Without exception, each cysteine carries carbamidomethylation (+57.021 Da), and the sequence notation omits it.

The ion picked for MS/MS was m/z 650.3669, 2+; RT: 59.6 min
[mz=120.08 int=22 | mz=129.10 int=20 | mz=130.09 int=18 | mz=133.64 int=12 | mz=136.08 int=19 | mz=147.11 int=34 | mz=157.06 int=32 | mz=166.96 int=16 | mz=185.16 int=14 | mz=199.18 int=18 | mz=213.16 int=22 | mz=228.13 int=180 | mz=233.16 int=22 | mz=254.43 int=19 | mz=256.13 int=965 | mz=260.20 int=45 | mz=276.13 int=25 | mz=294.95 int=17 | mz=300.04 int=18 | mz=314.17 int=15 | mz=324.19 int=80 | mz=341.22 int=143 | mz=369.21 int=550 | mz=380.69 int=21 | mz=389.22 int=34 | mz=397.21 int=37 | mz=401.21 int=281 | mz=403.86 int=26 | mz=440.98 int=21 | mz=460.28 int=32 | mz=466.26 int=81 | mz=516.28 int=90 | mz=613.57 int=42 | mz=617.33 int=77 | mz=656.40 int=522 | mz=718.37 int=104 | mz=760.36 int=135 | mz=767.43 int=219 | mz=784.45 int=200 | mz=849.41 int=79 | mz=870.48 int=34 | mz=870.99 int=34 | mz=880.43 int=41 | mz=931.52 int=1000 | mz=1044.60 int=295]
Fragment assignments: 147.11 -> y1, 260.20 -> y2, 460.28 -> y4, 656.40 -> y6, 784.45 -> y7, 931.52 -> y8, 466.26 -> y8²⁺, 1044.60 -> y9, 157.06 -> b1, 256.13 -> b2, 369.21 -> b3, 516.28 -> b4, 129.10 -> y1-H2O, 130.09 -> y1-NH3, 767.43 -> y7-NH3, 228.13 -> a2, 341.22 -> a3, 185.16 -> int(VI-CO), 213.16 -> int(VI), 276.13 -> int(FQ), 389.22 -> int(IFQ), 397.21 -> int(PVAE), 120.08 -> F immonium
Possible identities:
- (ac)-NVIFQPVAELK (prob. 99%)
Mods: acetylation on the N-terminus
Molecular formula: C61H98N14O17
Monoisotopic mass: 1298.7234 Da
Precursor error: -3.2 ppm
Source protein: ATP-dependent 6-phosphofructokinase, platelet type (PFKP, Q01813)
Protein positions: 726-736
Taxon: Homo sapiens
Precursor neutral mass: 1298.719 Da
Residues whose order the peaks leave open: P6-V7, A8-E9

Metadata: Origin (species): Homo sapiens. The peptides result from digestion with trypsin. Spectra were acquired by HCD fragmentation.